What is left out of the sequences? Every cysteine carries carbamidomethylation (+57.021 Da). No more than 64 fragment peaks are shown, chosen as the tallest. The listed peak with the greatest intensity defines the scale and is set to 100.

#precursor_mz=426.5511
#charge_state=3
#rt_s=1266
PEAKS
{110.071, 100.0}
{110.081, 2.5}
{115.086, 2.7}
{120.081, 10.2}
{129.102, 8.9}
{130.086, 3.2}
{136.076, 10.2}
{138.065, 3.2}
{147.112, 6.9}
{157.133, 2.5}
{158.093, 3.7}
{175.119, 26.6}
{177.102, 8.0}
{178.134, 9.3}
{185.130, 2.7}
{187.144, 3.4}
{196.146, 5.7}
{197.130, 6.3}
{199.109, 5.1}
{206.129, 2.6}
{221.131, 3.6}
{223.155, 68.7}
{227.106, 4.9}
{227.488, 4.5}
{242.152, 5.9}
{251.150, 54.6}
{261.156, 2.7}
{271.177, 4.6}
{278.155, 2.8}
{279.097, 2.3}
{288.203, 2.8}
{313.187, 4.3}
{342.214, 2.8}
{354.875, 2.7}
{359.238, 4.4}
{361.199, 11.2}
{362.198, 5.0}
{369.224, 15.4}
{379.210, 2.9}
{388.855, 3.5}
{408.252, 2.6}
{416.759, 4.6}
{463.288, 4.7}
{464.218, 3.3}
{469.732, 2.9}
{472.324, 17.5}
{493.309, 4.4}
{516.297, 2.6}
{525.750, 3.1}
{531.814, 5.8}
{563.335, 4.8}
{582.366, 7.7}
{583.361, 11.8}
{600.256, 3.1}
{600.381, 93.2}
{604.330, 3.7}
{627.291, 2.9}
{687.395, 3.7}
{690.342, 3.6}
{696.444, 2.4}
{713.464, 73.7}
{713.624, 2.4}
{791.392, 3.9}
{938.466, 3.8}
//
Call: LPEFTEEEKR
Confidence: 90%
Molecular formula: C56H88N14O20; Error: +1.2 ppm; Matched intensity: 8%; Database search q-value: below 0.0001; Organism: Bos taurus; Measured neutral mass: 1276.631 Da; Residues whose order the peaks leave open: P2-E3, E6-K9
Interpreted peaks:
- 175.119: y1+
- 690.342: y5+
- 791.392: y6+
- 938.466: y7+
- 469.732: y7++
- 388.855: y9+++
- 158.093: y1-NH3+
- 120.081: imm(F)

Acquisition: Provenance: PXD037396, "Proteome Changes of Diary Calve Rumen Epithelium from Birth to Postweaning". Taxonomy: Bos taurus. Recorded for this sample: strain: Holstein; material: rumen epithelium. Digestion was done with trypsin. Instrument: Q Exactive HF, HCD.